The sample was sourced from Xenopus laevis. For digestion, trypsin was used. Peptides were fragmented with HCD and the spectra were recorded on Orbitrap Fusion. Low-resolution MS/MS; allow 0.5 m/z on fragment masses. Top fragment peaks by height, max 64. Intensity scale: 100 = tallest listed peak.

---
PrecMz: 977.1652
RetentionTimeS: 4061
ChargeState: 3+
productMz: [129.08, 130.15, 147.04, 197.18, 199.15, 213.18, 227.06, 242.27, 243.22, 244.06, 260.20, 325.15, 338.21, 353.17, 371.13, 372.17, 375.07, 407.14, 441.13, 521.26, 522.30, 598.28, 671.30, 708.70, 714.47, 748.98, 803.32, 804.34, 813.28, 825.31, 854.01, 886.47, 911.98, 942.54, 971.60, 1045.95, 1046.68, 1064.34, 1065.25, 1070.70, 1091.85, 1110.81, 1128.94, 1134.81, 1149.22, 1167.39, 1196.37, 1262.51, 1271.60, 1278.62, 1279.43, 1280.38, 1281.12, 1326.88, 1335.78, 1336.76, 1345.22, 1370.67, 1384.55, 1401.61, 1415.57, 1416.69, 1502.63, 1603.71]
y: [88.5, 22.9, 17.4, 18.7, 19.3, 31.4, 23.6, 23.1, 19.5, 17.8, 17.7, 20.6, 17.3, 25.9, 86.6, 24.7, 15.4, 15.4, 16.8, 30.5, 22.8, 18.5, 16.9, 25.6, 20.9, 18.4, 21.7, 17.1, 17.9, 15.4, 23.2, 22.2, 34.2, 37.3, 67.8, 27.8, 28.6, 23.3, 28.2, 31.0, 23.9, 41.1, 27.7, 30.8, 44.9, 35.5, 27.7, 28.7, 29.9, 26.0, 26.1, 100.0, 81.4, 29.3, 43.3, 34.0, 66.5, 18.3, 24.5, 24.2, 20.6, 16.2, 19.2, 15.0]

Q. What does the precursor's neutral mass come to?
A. (m/z − 1.00728) × 3 = 2928.474 Da.

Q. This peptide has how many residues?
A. Its length is 27 residues.

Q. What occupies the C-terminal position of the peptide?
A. It is lysine (K).

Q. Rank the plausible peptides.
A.
* KIEPELESDATITSHDGSTNGLINFIK: 0.99

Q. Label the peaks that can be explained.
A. {"y1-H2O": 129.08, "y1": 147.04, "b2 or y2-H2O": 242.27, "y2": 260.20, "b3-H2O": 353.17, "b3": 371.13, "b3+i": 372.17, "y3": 407.14, "y4": 521.26, "y13²⁺": 708.70, "b13²⁺": 714.47, "b14-H2O²⁺": 748.98, "y24³⁺": 854.01, "y20²⁺": 1045.95, "b21²⁺": 1091.85, "y21²⁺": 1110.81, "y22²⁺": 1167.39, "b24²⁺": 1262.51, "y12": 1278.62, "y24²⁺": 1280.38, "b25-H2O²⁺ or b12": 1326.88, "b25²⁺": 1335.78, "y26²⁺": 1401.61, "y13": 1415.57, "y13+i": 1416.69, "y14": 1502.63, "y15": 1603.71}